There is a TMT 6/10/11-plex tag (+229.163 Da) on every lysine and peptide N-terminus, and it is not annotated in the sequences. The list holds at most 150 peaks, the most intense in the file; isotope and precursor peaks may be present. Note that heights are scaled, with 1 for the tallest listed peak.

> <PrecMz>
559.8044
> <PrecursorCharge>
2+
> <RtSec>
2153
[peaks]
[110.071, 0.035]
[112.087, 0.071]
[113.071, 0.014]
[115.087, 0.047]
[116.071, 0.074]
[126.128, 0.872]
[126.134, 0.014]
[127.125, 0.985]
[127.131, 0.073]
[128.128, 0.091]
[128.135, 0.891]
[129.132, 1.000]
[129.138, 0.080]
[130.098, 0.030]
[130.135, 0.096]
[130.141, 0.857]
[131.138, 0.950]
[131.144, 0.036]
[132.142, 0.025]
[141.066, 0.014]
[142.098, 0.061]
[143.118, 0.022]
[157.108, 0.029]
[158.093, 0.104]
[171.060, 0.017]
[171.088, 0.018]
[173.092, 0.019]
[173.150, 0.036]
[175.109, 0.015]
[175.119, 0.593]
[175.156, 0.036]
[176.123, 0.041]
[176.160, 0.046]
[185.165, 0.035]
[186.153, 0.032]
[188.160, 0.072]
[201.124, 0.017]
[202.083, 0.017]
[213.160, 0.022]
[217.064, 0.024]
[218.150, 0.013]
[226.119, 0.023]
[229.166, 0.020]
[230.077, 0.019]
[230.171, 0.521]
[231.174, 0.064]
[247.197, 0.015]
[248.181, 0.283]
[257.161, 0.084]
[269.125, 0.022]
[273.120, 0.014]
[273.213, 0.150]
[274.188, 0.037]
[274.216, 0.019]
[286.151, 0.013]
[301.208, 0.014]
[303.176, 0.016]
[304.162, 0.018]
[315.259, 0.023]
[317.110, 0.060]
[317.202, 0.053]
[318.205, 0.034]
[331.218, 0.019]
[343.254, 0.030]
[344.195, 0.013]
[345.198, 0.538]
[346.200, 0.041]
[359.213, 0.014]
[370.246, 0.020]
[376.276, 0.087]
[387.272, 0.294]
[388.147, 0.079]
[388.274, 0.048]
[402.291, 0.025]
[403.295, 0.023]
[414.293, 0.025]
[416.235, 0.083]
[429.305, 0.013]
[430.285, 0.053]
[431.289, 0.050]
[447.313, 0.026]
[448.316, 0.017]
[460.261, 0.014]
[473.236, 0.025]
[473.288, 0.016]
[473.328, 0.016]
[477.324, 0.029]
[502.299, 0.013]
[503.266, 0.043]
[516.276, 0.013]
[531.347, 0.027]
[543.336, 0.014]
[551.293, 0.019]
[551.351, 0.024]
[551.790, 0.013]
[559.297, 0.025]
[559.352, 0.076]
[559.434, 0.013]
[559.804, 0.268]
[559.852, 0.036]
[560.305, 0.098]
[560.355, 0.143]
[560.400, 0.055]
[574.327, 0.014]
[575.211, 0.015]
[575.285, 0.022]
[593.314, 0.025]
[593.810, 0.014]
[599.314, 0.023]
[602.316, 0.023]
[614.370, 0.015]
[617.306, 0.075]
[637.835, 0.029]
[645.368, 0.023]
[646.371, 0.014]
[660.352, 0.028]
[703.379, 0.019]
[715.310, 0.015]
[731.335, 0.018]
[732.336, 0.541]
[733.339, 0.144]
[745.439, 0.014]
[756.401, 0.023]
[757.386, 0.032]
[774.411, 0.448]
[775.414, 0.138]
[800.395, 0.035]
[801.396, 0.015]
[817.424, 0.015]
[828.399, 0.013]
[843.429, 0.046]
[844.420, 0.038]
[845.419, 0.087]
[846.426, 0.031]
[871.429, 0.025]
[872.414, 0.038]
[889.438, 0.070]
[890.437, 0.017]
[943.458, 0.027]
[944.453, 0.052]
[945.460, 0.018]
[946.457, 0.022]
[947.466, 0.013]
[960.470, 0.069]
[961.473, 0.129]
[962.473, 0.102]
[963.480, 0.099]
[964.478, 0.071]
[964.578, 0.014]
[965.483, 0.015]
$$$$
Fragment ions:
  112.087 imm(R-NH3)
  126.128 reporter ion
  126.134 reporter ion
  127.125 reporter ion
  127.131 reporter ion
  128.128 reporter ion
  128.135 reporter ion
  129.132 reporter ion
  129.138 reporter ion
  130.135 reporter ion
  130.141 reporter ion
  131.138 reporter ion
  131.144 reporter ion
  132.142 reporter ion iso1
  157.108 y1-H2O
  158.093 y1-NH3
  175.119 y1
  176.123 y1 iso1
  185.165 internal IV-CO
  202.083 internal SN
  213.160 internal IV
  230.077 internal ND
  230.171 intact tag
  231.174 intact tag iso1
  257.161 y2-NH3
  273.120 internal ASN
  274.188 y2
  317.110 internal SND
  317.202 a1
  345.198 b1
  346.200 b1 iso1
  370.246 y3-NH3
  387.272 y3
  388.147 internal ASND
  388.274 y3 iso1
  416.235 b2
  502.299 y4
  503.266 b3
  551.293 p-NH3++
  551.790 p-NH3++ iso1
  559.804 p++
  560.305 p++ iso1
  599.314 y5-NH3
  617.306 b4
  703.379 y6
  715.310 b5-NH3
  732.336 b5
  733.339 b5 iso1
  756.401 y7-H2O
  757.386 y7-NH3
  774.411 y7
  775.414 y7 iso1
  817.424 a6
  828.399 b6-NH3
  845.419 b6
  846.426 b6 iso1
Putative IDs:
* N[+0.9840]ASNDIVR 0.99
Modifications: deamidation on N1
Molecular formula: C43[13C]4H80N13[15N]O17
Intensity explained: 76%
Cleavages seen: 7 of 7
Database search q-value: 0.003
Source protein: 26S proteasome non-ATPase regulatory subunit 1 (PSMD1, Q99460)
Location: 467-474
Species: Homo sapiens
Precursor neutral mass: 1117.594 Da
Order not fixed by the main ion series: none

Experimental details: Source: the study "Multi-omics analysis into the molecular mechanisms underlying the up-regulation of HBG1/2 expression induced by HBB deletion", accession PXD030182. The sample was taken from Homo sapiens. Protein cleavage by trypsin. Measured on LTQ Orbitrap (HCD).